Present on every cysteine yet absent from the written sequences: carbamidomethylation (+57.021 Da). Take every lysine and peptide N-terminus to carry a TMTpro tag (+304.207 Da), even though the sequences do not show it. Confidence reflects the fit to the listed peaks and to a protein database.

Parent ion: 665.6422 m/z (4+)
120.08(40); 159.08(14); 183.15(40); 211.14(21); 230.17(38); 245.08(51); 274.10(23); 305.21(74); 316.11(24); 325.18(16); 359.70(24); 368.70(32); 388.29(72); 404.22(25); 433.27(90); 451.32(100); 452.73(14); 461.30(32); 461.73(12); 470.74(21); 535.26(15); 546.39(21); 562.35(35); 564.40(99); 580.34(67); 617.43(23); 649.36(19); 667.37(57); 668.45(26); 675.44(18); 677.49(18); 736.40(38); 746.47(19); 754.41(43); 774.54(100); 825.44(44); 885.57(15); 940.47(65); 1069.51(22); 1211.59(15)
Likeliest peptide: QFSSADEAALKEPIIK
Est. probability: 0.99
Precursor mass error: -0.6 ppm | Share of listed intensity explained: 80% | Backbone bonds with an ion: 13 of 15 | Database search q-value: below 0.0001 | Source protein: Methylcrotonoyl-CoA carboxylase beta chain, mitochondrial (MCCC2, Q9HCC0) | Residues: 496-511 | Species: Homo sapiens | Observed mass: 2658.540 Da | Order not shown by the fragments: K11-E12
Peak identities: 451.32 is y1 | 774.54 is y4 | 564.40 is y2 | 433.27 is b1 | 305.21 is intact tag | 580.34 is b2 | 940.47 is b6 | 667.37 is b3 | 245.08 is int. DE | 825.44 is b5 | 754.41 is b4 | 120.08 is imm(F) | 183.15 is int. PI-CO | 736.40 is b4-H2O | 562.35 is int. KE | 668.45 is y6 2+ | 316.11 is int. ADE | 617.43 is int. ALK | 274.10 is int. SAD | 1069.51 is b7 | 546.39 is y2-H2O | 211.14 is int. PI | 746.47 is int. ALKE | 649.36 is b3-H2O | 677.49 is y3 | 675.44 is int. LKE | 1211.59 is b9 | 885.57 is y5-H2O | 159.08 is int. SA

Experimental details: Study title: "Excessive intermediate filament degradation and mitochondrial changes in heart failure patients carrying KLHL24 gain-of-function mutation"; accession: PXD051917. The sample originates from Homo sapiens. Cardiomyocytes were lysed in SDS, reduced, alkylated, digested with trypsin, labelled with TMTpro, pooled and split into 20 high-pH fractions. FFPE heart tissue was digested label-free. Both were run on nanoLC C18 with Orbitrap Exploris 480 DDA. Proteolysis: trypsin. The peptide ions were fragmented by HCD; the mass spectrometer was Orbitrap Exploris 480.